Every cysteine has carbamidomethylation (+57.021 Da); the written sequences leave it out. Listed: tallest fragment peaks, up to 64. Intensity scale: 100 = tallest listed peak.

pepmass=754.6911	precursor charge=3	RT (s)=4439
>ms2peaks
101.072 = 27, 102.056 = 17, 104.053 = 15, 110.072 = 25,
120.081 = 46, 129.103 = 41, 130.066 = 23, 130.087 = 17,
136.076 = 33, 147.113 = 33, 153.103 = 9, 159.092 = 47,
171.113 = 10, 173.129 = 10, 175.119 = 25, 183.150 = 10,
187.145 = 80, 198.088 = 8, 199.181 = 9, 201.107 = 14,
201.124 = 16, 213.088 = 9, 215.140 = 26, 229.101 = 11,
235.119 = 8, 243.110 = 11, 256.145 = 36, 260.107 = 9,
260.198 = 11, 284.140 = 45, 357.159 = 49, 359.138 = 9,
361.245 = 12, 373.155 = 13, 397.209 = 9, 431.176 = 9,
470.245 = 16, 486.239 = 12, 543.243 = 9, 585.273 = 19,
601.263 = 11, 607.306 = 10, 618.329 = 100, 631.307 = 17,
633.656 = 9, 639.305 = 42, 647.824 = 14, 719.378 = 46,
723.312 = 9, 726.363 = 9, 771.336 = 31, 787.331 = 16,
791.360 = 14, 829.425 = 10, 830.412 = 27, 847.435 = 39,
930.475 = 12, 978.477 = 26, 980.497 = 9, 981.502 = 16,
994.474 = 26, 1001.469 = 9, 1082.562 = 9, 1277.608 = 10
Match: TLPMQIDGEPWM(ox)QTPCTIK
Certainty: leaning
Close rivals: TLPM(ox)QIDGEPWMQTPCTIK, doubtful
The peaks do not settle the modification site.
From protein: Diacylglycerol kinase alpha (DGKA, P23743); Residues: 692-710
Fragment assignments (best match):
101.072,immonium Q
102.056,immonium E
104.053,immonium M
129.103,y1-H2O+
130.087,y1-NH3+
147.113,y1+
159.092,immonium W
187.145,a2+
215.140,b2+
260.198,y2+
357.159,PMQ internal
359.138,TPC internal
361.245,y3+
431.176,PWM(ox) internal
470.245,LPMQ internal
585.273,PMQID internal
607.306,y10-CH4SO++
618.329,y5+
639.305,y10++
719.378,y6+
829.425,y7-H2O+
830.412,y7-NH3+
847.435,y7+
930.475,y8-CH4SO+
994.474,y8+
1277.608,y10+

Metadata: Sample origin: Homo sapiens. Sample details: material: bladder tissue; method: LC-MS/MS, Q Exactive HF. Proteins were cut into peptides with trypsin. MS/MS fragmentation: HCD.